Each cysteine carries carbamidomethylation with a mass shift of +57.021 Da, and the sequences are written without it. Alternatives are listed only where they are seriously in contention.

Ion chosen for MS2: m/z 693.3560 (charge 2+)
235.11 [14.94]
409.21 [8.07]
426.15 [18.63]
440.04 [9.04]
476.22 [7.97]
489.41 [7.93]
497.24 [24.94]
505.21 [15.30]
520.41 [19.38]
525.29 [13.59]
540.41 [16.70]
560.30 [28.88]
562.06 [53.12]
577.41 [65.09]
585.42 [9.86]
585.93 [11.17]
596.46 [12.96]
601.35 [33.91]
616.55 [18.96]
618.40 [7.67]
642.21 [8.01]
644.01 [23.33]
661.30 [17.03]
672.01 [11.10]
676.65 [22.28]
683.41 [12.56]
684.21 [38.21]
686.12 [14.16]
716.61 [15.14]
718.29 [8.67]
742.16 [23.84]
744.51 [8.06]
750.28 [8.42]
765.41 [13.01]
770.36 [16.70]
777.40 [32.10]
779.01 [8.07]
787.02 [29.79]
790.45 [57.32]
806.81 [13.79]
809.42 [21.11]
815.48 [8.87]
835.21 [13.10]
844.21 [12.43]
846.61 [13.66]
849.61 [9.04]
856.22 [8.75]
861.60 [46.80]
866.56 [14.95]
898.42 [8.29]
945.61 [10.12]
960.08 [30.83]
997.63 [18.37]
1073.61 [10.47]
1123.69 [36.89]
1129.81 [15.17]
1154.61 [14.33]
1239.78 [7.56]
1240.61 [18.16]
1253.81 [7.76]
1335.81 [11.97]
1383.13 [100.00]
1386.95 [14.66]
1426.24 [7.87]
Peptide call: YVYVANVGMGANK [99%]
Modifications: none; Precursor mass error: +11.9 ppm; Bonds covered: 9 of 12; Peptide ends: one end was not made by the enzyme; Residues whose order the peaks leave open: Y1-V2, G10-N12
Assigned peaks: a2 at 235.11, b3 at 426.15, y5 at 520.41, b4 at 525.29, y6-NH3 at 560.30, y6 at 577.41, b5 at 596.46, y7 at 676.65, parent-H2O++ at 684.21, y8 at 790.45, b7 at 809.42, b8-NH3 at 849.61, y9 at 861.60, b8 at 866.56, b9 at 997.63, y11 at 1123.69, b12 at 1239.78

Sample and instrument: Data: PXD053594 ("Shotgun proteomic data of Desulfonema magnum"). Source species: Desulfonema magnum str. Montpellier. The protease here was trypsin. Instrument = Bruker Daltonics amaZon series. Fragments were measured at unit resolution, so match them within 0.5 m/z.